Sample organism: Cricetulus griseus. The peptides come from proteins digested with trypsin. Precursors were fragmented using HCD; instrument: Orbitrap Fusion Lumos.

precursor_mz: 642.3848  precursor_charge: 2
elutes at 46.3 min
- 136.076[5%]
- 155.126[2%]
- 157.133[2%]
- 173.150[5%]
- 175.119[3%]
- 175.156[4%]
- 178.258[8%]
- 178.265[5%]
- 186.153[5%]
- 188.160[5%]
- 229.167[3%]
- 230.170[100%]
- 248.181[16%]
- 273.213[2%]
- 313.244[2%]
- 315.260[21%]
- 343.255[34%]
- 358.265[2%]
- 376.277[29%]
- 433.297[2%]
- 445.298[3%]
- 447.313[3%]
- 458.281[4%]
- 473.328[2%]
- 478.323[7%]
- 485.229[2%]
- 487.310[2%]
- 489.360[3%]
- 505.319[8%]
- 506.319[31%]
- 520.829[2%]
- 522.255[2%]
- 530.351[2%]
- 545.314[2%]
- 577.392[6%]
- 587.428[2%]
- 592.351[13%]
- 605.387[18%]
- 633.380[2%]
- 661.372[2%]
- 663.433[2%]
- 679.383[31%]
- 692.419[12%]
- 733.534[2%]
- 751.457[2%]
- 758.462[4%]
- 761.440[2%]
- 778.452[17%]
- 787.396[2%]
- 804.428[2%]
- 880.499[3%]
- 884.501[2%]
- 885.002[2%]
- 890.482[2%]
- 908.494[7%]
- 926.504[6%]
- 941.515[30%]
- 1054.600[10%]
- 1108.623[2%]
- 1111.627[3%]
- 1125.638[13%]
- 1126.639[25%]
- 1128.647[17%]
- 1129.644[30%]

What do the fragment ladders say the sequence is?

The neutral mass calculated from the precursor m/z 642.3848 and charge 2+ is 1282.755 Da.

The y series goes from the C-terminus, and its starting value is water plus a proton (19.018):
y1 376.277: +357.259 = K(+229.16)
y2 505.319: +129.042 = E
y3 592.351: +87.032 = S
y4 679.383: +87.032 = S
y5 778.452: +99.069 = V
y6 941.515: +163.063 = Y
The gap from the last y ion to the whole peptide (MH+) is 342.25, which corresponds to L/I with the terminal +229.16

b series, N-terminal residue first, counted from a proton (1.007):
b1 343.255: +342.248 = L/I with the terminal +229.16
b2 506.319: +163.064 = Y
b3 605.387: +99.068 = V
b4 692.419: +87.032 = S
b6 908.494: +216.075 = a gap that may be D + T, or E + S (this step gives no order)
Step from the final b ion to the whole peptide (MH+ - H2O): 357.26 = K(+229.16)

The assignment is (tmt)-LYVSSEK(tmt), and calculation gives its mass as 1282.754 Da. The masses do not tell L from I, so that choice is not read from the ladders.

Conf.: very high
Peak annotations: 230.17 whole tag | 343.26 b1 | 506.32 b2 | 679.38 y4 | 941.52 y6 | 376.28 y1 | 315.26 a1 | 605.39 b3 | 778.45 y5 | 592.35 y3 | 692.42 b4 | 505.32 y2 | 478.32 a2 | 908.49 b6 | 577.39 a3 | 136.08 imm(Y) | 880.50 a6 | 890.48 b6-H2O | 761.44 b5-H2O | 633.38 precursor-H2O++ | 358.27 y1-H2O | 661.37 y4-H2O | 487.31 y2-H2O